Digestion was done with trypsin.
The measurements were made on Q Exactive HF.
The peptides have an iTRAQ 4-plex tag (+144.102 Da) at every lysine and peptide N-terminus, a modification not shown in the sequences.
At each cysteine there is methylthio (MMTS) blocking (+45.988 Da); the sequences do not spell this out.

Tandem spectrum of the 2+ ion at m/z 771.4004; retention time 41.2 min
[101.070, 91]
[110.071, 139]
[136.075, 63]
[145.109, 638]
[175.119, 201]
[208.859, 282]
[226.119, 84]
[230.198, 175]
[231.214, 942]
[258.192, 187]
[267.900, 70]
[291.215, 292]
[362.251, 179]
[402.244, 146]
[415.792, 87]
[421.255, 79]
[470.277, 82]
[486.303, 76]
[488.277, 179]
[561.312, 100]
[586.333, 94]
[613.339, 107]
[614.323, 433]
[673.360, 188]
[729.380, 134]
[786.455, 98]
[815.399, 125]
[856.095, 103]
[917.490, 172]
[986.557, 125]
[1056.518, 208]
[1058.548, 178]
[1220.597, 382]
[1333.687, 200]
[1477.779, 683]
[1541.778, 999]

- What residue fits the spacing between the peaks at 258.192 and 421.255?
  The spacing comes out at 163.063. That corresponds to tyrosine (Y), residue mass 163.063.

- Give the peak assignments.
  175.119 → y1
586.333 → y5
673.360 → y6
786.455 → y7
917.490 → y8
258.192 → b1
421.255 → b2
561.312 → b4-64
230.198 → a1
136.075 → Imm-Y
145.109 → tag ion

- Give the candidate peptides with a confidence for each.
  {"LYGM[+15.9949]MLSPNVTR": "95%", "LYGMM[+15.9949]LSPNVTR": "5%"}
These differ only in where the modification sits.

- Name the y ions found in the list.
  y1, y5, y6, y7 and y8.

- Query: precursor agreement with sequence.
  Calc. m/z 771.4005, error -0.1 ppm.

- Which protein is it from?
  glutathione transferase (TRITD_3Bv1G247010, A0A9R1S8M3, Triticum turgidum), residues 6 to 17; it is shared, with other genes numbering 1.

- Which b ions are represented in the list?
  b1 and b2.